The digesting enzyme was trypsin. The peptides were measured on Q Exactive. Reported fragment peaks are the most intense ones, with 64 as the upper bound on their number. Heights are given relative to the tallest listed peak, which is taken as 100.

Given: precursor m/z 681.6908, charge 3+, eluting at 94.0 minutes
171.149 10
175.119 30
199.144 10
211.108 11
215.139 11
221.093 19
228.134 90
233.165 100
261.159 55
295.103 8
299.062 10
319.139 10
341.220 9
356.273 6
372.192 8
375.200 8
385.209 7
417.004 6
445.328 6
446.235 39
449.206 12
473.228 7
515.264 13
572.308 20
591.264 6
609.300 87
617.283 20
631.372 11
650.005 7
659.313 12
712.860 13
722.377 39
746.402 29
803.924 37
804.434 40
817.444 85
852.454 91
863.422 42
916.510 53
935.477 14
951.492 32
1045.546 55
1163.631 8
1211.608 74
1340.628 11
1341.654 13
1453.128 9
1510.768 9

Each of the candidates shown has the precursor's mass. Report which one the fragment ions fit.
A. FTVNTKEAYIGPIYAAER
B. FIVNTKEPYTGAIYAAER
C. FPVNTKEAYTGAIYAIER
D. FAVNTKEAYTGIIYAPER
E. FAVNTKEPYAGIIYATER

Best fit: B
Matched ions (b and y): 5 for A, 9 for B, 1 for C, 2 for D and 2 for E.

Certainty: high
Peak assignments:
  233.165 a2
  609.300 y5
  1211.608 y11
  261.159 b2
  722.377 y6
  446.235 y4
  951.492 y9
  175.119 y1
  1340.628 y12
  375.200 y3